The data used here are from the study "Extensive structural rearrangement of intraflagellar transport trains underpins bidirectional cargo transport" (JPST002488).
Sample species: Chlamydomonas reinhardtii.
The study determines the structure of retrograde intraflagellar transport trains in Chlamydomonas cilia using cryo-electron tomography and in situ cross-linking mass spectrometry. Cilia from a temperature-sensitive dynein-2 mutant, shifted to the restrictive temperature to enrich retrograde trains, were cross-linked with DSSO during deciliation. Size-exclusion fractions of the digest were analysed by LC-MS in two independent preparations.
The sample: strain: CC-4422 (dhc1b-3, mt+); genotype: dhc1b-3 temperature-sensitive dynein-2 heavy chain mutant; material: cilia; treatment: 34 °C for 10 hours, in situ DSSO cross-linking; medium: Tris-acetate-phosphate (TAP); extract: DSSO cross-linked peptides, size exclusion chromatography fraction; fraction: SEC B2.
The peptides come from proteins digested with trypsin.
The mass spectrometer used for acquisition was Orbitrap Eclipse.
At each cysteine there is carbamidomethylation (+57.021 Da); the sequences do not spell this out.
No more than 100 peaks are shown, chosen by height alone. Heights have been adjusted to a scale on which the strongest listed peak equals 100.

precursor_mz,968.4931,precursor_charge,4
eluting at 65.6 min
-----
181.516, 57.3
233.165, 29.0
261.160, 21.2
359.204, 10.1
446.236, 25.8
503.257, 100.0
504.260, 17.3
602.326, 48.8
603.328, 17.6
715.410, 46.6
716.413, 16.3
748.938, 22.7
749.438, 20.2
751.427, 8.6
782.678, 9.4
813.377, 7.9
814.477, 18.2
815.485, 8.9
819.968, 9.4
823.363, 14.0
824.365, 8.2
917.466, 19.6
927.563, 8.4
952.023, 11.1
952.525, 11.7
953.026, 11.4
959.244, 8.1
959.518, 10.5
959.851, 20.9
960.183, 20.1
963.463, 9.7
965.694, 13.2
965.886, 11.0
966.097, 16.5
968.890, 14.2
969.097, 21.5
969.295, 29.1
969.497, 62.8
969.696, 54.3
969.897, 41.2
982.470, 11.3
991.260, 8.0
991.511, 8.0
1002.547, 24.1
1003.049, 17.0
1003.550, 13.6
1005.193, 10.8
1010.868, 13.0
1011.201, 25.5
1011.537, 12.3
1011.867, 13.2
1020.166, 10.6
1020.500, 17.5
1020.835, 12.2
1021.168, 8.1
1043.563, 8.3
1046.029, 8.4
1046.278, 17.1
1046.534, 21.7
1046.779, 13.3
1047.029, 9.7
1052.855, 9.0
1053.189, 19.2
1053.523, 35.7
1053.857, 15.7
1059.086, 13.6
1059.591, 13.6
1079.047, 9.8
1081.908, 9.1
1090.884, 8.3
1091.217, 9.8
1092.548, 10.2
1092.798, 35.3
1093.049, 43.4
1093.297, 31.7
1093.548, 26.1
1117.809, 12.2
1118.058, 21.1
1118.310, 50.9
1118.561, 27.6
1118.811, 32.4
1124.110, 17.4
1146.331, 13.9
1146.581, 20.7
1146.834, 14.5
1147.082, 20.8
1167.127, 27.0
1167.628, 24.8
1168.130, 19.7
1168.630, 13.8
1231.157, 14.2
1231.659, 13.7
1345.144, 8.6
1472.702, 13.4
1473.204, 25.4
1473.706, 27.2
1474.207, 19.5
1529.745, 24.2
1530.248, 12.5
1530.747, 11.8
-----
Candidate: IDGGFYSTPGSAGSLQSELTTYLRGEQAGLVLVGSPSR
Confidence in the match: 0.90
Molecular formula: C169H268N46O58
Mass error: -0.1 ppm
Matched intensity: 37%
Bonds covered: 14 of 37
Source protein: Uncharacterized protein (CHLRE_12g558600v5, A0A2K3D5P3)
Species: Chlamydomonas reinhardtii
Measured neutral mass: 3869.943 Da
Stretches of unproven order: I1-T8, P9-L15, S17-E18, T21-Y22, L23-G29, P36-R38
Interpreted peaks: 359.204 y3, 446.236 y4, 503.257 y5, 504.260 y5 isotope, 602.326 y6, 603.328 y6 isotope, 715.410 y7, 716.413 y7 isotope, 814.477 y8, 815.485 y8 isotope, 819.968 y16++, 823.363 b8-H2O, 824.365 b8-H2O isotope, 927.563 y9, 952.023 y18++, 952.525 y18++ isotope, 953.026 y18++ 2nd isotope, 1002.547 y19++, 1003.049 y19++ isotope, 1003.550 y19++ 2nd isotope, 1010.868 y30+++, 1011.201 y30+++ isotope, 1011.537 y30+++ 2nd isotope, 1011.867 y30+++ 3rd isotope, 1059.086 y20++, 1059.591 y20++ isotope, 1167.127 y22++, 1167.628 y22++ isotope, 1168.130 y22++ 2nd isotope, 1168.630 y22++ 3rd isotope, 1231.157 y23++, 1231.659 y23++ isotope, 1472.702 b29++, 1473.204 b29++ isotope, 1473.706 b29++ 2nd isotope, 1474.207 b29++ 3rd isotope